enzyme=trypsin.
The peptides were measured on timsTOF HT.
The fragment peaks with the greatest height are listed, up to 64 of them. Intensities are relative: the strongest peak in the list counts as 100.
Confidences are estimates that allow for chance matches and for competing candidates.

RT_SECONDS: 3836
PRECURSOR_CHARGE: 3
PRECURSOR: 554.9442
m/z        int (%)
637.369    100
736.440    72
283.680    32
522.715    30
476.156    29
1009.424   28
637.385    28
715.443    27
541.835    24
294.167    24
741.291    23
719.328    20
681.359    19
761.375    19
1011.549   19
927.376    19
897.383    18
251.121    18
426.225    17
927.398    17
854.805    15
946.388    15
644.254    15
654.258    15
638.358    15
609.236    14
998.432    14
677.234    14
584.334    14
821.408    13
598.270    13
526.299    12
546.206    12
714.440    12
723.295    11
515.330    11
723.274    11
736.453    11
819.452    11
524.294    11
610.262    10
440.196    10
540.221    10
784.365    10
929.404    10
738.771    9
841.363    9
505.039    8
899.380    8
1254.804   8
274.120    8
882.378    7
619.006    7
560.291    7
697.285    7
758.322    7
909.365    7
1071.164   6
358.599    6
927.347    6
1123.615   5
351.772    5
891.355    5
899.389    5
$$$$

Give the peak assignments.
- 524.294: y4
- 637.369: y5
- 736.440: y6
- 1123.615: y9
- 681.359: y11++
- 540.221: b4
- 654.258: b5
- 741.291: b6
- 927.376: b7
- 723.295: b6-H2O
- 909.365: b7-H2O
- 1009.424: b8-NH3
- 274.120: a2
- 899.380: a7

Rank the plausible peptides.
DWTHNSWVLVMFK
ID confidence: 99%

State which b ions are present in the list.
b4, b5, b6 and b7.

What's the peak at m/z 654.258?
The annotation at m/z 654.258 is b5, which stands for the first 5 residues (DWTHN), charge 1+.